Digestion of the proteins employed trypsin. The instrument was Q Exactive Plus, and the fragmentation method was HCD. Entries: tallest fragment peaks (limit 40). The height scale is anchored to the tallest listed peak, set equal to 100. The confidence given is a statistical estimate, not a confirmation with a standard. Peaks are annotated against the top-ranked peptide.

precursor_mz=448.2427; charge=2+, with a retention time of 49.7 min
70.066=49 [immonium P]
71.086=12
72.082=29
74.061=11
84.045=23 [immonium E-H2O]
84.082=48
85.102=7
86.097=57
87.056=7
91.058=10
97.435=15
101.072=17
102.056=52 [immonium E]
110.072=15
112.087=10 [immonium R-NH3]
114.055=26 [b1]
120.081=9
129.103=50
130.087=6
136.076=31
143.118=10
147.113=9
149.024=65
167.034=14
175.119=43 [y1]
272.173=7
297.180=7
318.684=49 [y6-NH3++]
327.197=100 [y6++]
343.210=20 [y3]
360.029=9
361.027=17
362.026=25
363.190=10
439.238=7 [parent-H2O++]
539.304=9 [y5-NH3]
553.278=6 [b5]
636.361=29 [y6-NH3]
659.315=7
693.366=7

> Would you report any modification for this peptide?
Yes - acetylation on the N-terminus.

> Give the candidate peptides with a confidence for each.
[Acetyl]-AEPGRPAR (95%)

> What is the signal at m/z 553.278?
m/z 553.278 is labelled b5, which refers to the first 5 residues (AEPGR), charge 1+.

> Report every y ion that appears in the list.
y1, y3 and y6.

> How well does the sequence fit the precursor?
Referenced to the computed m/z of 448.2409, the error is +4.1 ppm.